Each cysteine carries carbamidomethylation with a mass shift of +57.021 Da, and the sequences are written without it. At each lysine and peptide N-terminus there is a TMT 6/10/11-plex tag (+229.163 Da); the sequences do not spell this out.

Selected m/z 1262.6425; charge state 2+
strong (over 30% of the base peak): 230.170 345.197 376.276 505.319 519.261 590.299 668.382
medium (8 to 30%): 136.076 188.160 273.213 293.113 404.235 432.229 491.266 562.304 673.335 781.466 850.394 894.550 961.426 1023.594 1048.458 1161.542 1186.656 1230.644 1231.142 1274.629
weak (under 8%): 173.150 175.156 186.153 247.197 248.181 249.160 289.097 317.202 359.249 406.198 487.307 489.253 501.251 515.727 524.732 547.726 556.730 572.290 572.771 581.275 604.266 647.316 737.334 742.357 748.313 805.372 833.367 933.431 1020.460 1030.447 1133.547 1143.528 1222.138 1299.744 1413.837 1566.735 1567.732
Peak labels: {"136.076": "immonium Y", "230.170": "whole tag", "289.097": "internal-CQ", "293.113": "internal-YE", "317.202": "a1", "345.197": "b1", "359.249": "y1-NH3", "376.276": "y1", "404.235": "a2", "406.198": "internal-LYE", "432.229": "b2", "487.307": "y2-H2O", "491.266": "a3", "501.251": "b3-H2O", "505.319": "y2", "519.261": "b3", "562.304": "a4", "572.290": "b4-H2O", "590.299": "b4", "668.382": "y3", "673.335": "b5-CH4SO", "737.334": "b5", "781.466": "y4", "833.367": "b6-CH4SO", "894.550": "y5", "961.426": "b7-CH4SO", "1023.594": "y6", "1048.458": "b8-CH4SO", "1161.542": "b9-CH4SO", "1186.656": "y7", "1230.644": "parent-CH4SO++", "1231.142": "parent-CH4SO++ M+1", "1274.629": "b10-CH4SO", "1299.744": "y8", "1566.735": "b12-CH4SO", "1567.732": "b12-CH4SO M+1"}
What it could be:
* DSSAM[Oxidation]CQSLLYELLYEK [near certain, 99%]
Modifications: oxidation on M5
Monoisotopic mass: 2523.2643 Da
Precursor error: +2.5 ppm
Bond coverage: 13 of 16
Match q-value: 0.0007
From protein: OTU domain-containing protein 4 (Otud4, B2RRE7)

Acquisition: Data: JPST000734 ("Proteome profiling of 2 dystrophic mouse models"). In terms of species, the sample is from Mus musculus. Sample conditions: strain: C57BL/6 background; material: tibialis anterior muscle; health: mixed: healthy and Duchenne muscular dystrophy models; multiplexed genotypes: wild type, mdx, mdx52 (3 mice each); fraction: IEF fraction 25. The protease here was trypsin. Acquisition: HCD on Q Exactive.